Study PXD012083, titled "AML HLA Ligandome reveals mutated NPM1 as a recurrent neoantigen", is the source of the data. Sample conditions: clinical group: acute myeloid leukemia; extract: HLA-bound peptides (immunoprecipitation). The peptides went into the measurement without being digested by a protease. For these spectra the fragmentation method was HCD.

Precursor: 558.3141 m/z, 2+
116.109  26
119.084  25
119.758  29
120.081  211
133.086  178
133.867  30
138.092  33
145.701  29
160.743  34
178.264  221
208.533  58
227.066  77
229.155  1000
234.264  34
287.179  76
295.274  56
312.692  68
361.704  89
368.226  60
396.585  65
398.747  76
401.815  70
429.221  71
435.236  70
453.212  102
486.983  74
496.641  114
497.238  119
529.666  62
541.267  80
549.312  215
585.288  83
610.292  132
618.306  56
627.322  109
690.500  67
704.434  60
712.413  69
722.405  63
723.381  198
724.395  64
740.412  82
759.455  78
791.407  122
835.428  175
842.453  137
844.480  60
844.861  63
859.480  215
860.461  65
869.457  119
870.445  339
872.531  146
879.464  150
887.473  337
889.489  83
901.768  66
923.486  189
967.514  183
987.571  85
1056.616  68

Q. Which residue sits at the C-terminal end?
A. L/I, leucine or isoleucine.

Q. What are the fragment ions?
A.
| m/z | ion |
|---|---|
| 229.155 | y2 |
| 870.445 | b7-NH3 |
| 887.473 | b7 |
| 859.480 | a7 |
| 549.312 | parent-H2O++ |
| 120.081 | imm(F) |
| 723.381 | b6-NH3 |
| 967.514 | b8-NH3 |
| 872.531 | y7 |
| 610.292 | b5-NH3 |
| 869.457 | b7-H2O |
| 627.322 | b5 |
| 453.212 | b4-H2O |
| 361.704 | b6-H2O++ |
| 987.571 | y8 |
| 740.412 | b6 |
| 759.455 | y6 |
| 227.066 | b2-NH3 |
| 435.236 | b7-H2O++ |
| 712.413 | a6 |
| 722.405 | b6-H2O |

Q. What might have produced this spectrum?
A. QDLNRIFPL
Conf.: very high, 99%

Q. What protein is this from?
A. Serglycin (SRGN, P10124), residues 81 to 89.

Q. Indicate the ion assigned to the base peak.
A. m/z 229.155 is identified as y2, representing the last 2 residues (PL), charge 1+.

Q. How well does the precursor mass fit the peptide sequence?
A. The theoretical value, m/z 558.3140, yields a relative error of +0.1 ppm.